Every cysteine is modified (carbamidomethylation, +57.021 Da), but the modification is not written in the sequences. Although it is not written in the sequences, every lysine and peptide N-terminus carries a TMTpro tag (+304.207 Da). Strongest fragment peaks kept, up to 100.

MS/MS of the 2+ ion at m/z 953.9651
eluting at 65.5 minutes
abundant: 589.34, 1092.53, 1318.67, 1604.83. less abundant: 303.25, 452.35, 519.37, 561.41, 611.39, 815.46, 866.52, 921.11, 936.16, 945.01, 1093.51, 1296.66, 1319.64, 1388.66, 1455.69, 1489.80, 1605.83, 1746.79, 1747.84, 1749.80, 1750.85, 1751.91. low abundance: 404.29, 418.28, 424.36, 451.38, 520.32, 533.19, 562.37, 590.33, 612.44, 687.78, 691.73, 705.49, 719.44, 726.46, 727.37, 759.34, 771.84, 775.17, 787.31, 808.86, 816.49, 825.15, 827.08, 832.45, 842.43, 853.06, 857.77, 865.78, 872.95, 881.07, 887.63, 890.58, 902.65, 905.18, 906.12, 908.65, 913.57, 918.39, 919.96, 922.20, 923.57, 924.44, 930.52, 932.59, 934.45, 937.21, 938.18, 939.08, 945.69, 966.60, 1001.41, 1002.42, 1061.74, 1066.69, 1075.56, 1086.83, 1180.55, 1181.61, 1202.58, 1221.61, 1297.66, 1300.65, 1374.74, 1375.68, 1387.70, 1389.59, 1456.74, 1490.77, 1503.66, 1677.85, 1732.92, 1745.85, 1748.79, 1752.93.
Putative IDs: {"FHPEPYGLEDDQR": 0.99}
Mods: only the fixed ones; Share of listed intensity explained: 52%; Cleavages seen: 9 of 12; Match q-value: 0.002; Protein match: Catenin delta 1 (Ctnnd1, A0ABK0LIE1); Position in protein: 275-287; Protein's organism: Rattus norvegicus; Observed mass: 1905.916 Da; Order taken from the database: P5-Y6, G7-E9
Explained peaks: 303.25: y2 | 418.28: y3 | 533.19: y4 | 832.45: y7 | 1092.53: y9 | 1221.61: y10 | 611.39: y10++ | 1318.67: y11 | 1455.69: y12 | 452.35: b1 | 589.34: b2 | 815.46: b4 | 1374.74: b9 | 1489.80: b10 | 1604.83: b11 | 1732.92: b12 | 1300.65: y11-H2O | 719.44: y12-H2O++ | 424.36: a1 | 561.41: a2 | 1075.56: b6 or y9-NH3 | 945.01: prec-H2O++ | 590.33: b2 iso1 | 816.49: b4 iso1 | 1093.51: y9 iso1 | 1319.64: y11 iso1 | 1375.68: b9 iso1 | 1456.74: y12 iso1 | 1490.77: b10 iso1 | 1605.83: b11 iso1

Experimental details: The sample under study is from Rattus norvegicus. Recorded for this sample: material: neurointermediate lobe of pituitary; strain: Sprague Dawley; fraction: 10. Digested with trypsin. Setup: Orbitrap Fusion Lumos, CID. The fragment scans are low resolution (about ±0.5 m/z).